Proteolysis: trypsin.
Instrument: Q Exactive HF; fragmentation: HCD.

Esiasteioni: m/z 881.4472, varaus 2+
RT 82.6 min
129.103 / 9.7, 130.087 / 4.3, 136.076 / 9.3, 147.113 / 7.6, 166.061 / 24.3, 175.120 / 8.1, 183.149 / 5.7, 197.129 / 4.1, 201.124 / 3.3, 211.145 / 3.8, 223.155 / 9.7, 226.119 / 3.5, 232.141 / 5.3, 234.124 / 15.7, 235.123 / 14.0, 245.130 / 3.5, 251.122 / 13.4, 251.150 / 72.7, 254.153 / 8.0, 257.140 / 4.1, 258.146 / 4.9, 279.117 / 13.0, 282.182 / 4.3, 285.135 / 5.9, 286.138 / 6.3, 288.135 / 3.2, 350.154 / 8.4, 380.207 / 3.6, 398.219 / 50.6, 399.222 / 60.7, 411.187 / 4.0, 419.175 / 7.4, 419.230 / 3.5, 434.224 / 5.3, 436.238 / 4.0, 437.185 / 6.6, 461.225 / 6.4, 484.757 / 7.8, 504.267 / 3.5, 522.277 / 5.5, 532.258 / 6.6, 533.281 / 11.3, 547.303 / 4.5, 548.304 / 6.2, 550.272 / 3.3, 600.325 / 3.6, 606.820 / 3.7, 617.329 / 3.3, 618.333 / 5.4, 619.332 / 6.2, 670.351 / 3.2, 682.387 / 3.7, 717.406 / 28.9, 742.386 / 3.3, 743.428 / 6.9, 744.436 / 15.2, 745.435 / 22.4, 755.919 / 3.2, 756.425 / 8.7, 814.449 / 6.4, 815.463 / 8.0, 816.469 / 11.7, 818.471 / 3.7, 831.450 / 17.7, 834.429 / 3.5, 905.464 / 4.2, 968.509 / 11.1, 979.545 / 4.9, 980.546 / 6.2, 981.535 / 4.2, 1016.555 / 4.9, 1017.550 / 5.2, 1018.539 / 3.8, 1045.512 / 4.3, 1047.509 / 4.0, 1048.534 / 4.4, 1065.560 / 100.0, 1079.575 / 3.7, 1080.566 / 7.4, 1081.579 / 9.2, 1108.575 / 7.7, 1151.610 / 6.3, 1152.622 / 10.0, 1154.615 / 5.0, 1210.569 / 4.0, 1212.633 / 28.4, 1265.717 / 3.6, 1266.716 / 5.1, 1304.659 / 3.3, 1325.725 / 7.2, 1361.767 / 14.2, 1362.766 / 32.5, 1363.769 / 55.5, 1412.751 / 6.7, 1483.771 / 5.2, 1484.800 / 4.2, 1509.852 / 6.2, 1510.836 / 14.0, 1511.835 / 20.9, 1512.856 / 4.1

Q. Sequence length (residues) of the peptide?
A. Its length is 15 residues.

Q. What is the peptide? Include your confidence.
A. MFASLFPHNPQFIGR
Match confidence: 99%

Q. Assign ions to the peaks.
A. 1065.560: y9, 717.406: y6, 1212.633: y10, 831.450: y7, 251.122: a2, 279.117: b2, 533.281: y9(2+), 968.509: y8, 350.154: b3, 175.120: y1, 484.757: y8(2+), 419.175: b4-H2O, 1325.725: y11, 1412.751: y12, 532.258: b5-H2O, 437.185: b4, 522.277: a5, 232.141: y2, 1483.771: y13, 1048.534: y9-NH3, 606.820: y10(2+), 419.230: int FASL, 550.272: b5